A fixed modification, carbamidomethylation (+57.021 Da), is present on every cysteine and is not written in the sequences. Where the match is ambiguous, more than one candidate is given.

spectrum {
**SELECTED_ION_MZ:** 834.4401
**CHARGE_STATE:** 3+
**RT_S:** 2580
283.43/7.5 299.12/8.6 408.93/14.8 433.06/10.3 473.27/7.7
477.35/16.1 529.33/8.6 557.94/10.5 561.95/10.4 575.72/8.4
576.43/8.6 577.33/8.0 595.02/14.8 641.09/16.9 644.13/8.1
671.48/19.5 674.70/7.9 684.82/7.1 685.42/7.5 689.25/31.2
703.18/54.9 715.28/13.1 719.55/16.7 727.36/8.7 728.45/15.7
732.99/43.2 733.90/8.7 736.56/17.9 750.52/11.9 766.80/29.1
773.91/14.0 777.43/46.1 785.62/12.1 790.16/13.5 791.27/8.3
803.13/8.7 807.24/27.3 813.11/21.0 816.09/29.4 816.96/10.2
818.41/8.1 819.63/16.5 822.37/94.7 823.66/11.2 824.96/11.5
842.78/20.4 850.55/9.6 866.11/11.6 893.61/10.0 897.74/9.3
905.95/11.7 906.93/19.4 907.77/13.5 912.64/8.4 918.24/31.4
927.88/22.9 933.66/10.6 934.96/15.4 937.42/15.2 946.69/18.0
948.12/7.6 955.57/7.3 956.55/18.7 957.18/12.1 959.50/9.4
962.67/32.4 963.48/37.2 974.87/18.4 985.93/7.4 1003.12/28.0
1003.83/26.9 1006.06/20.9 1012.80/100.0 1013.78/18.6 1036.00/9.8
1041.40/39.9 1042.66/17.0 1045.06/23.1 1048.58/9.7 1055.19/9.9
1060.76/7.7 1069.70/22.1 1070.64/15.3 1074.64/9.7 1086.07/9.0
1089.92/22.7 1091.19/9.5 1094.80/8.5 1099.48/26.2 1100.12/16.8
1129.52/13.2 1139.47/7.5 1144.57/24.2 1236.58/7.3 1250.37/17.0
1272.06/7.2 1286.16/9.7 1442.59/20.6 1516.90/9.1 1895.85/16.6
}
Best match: QAM[+15.9949]KDAGLTAPEIDEIILVGGSTR, probability 99%
PTMs: oxidation on M3
Formula: C106H181N29O38S
Precursor error: +5.7 ppm
Matched intensity: 17%
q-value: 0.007
Protein match: Chaperone protein DnaK (dnaK, A0A2T5ILN3)
Location: 293-316
Precursor neutral mass: 2500.298 Da
Fragment annotation:
| m/z | ion |
|---|---|
| 477.35 | y5 |
| 576.43 | y6 |
| 671.48 | y7-H2O |
| 689.25 | y7 |
| 850.55 | b16++ |
| 906.93 | b17++ |
| 956.55 | y19++ |
| 963.48 | b18++ |
| 1012.80 | b19++ |
| 1041.40 | b20++ |

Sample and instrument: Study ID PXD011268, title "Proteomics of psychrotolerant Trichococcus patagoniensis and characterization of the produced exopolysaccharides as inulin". Biological source: Trichococcus patagoniensis. The protein sample was treated with trypsin for digestion. Run on LTQ Orbitrap, fragmented with CID. Fragments were measured at unit resolution, so match them within 0.5 m/z.